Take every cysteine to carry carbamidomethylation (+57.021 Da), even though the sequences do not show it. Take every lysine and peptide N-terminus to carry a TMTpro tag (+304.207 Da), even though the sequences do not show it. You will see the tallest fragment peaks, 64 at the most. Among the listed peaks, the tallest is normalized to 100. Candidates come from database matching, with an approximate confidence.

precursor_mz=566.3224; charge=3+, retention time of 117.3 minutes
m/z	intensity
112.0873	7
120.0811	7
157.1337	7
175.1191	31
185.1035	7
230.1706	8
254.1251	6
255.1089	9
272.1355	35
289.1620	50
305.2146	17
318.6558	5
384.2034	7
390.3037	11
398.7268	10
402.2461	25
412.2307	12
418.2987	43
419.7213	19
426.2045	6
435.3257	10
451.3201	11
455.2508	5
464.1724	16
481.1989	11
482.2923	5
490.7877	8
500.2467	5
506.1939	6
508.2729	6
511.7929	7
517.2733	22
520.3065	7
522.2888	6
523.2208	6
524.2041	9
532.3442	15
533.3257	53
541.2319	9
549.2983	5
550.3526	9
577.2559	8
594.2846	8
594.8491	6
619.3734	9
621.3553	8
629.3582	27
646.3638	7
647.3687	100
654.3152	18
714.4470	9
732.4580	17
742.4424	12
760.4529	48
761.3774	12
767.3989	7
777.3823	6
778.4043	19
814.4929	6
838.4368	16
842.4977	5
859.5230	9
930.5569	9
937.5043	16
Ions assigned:
175.12  y1
289.16  y2
402.25  y3
541.23  y4
654.32  y5
767.40  y6
384.20  y6^2+
838.44  y7
419.72  y7^2+
937.50  y8
418.30  b1
533.33  b2
647.37  b3
760.45  b4
859.52  b5
930.56  b6
272.14  y2-17
523.22  y4-18
524.20  y4-17
318.66  y5-18^2+
629.36  b3-18
742.44  b4-18
842.50  b5-17
390.30  a1
619.37  a3
732.46  a4
112.09  immonium R-17
305.21  tag ion
Proposed sequence: LDNLVAILDINR and an aluminium ion in place of three protons (+23.958 Da), position not fixed by the fragments
How sure: 90%
From protein: Transketolase (TKT, P29401) | Residues: 175-186

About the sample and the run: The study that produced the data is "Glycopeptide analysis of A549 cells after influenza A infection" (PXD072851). Cells lysed in strong lysis buffer, trypsin digestion, TMT labelling, glycopeptide enrichment with phenylboronic acid beads (glyco proteome), off-line pre-fractionation, nano-LC-MS/MS on Orbitrap (Q Exactive Plus / Exploris 480). Enzyme used for proteolysis: trypsin. Acquired with HCD fragmentation.